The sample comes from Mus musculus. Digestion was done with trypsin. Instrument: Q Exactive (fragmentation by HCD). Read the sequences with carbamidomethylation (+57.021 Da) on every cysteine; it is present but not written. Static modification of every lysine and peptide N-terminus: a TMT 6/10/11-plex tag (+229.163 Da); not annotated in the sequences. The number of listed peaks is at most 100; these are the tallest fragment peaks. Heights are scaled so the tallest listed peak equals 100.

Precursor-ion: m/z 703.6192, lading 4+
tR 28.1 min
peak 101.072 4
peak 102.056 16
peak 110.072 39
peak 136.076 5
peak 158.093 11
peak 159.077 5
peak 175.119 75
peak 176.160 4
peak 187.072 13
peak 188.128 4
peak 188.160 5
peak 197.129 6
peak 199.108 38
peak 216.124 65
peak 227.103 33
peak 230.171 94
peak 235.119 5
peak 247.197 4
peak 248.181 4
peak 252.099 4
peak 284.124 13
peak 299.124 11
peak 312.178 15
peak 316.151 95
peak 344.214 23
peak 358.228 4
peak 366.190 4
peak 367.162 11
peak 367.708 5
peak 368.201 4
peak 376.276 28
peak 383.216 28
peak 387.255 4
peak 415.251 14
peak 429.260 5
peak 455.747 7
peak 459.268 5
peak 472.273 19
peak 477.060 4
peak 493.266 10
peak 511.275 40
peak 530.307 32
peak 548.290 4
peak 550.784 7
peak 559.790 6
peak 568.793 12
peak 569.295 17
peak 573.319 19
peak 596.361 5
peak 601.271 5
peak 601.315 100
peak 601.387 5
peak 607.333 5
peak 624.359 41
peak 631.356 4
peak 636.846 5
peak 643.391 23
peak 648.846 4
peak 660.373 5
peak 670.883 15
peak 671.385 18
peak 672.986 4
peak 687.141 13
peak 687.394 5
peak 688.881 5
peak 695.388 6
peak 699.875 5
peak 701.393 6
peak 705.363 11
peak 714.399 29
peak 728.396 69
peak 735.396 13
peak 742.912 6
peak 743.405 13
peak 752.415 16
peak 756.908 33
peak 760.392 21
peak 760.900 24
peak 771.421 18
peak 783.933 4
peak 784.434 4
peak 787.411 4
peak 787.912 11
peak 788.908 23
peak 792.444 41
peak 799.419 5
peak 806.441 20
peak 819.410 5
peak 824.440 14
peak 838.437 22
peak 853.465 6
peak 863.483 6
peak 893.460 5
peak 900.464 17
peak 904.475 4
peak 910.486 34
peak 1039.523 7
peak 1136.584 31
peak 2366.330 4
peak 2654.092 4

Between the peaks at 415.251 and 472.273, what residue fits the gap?
The gap amounts to 57.022; the matching residue is glycine (G) at residue mass 57.021.

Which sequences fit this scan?
NAGEIGEM(ox)KDGVPEGTQLQAHR
Confidence: 99%

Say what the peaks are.
101.07 is Imm-Q, 102.06 is Imm-E, 110.07 is Imm-H, 158.09 is y1-NH3, 159.08 is internal GT, 175.12 is y1, 187.07 is internal GE, 197.13 is internal VP, 199.11 is internal PE-CO, 227.10 is internal PE, 230.17 is cleaved tag, 284.12 is internal PEG, 312.18 is y2, 344.21 is b1, 366.19 is y3-NH3, 368.20 is y6-NH3²⁺, 383.22 is y3, 387.26 is a2, 415.25 is b2, 455.75 is y8²⁺, 472.27 is b3, 493.27 is y4-H2O, 511.28 is y4, 559.79 is y10-H2O²⁺, 568.79 is y10²⁺, 573.32 is a4, 601.32 is b4, 607.33 is y5-NH3, 624.36 is y5, 714.40 is b5, 735.40 is y6-NH3, 752.42 is y6, 760.39 is b10²⁺, 760.90 is b10²⁺ iso1, 771.42 is b6, 788.91 is b11²⁺, 838.44 is b12²⁺, 853.47 is y7, 893.46 is y8-NH3, 900.46 is b7, 910.49 is y8, 1039.52 is y9, 1136.58 is y10

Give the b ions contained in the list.
b1, b2, b3, b4, b5, b6, b7, b10, b11 and b12.

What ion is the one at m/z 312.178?
The ion observed at m/z 312.178 is y2. It represents the last 2 residues (HR), charge 1+.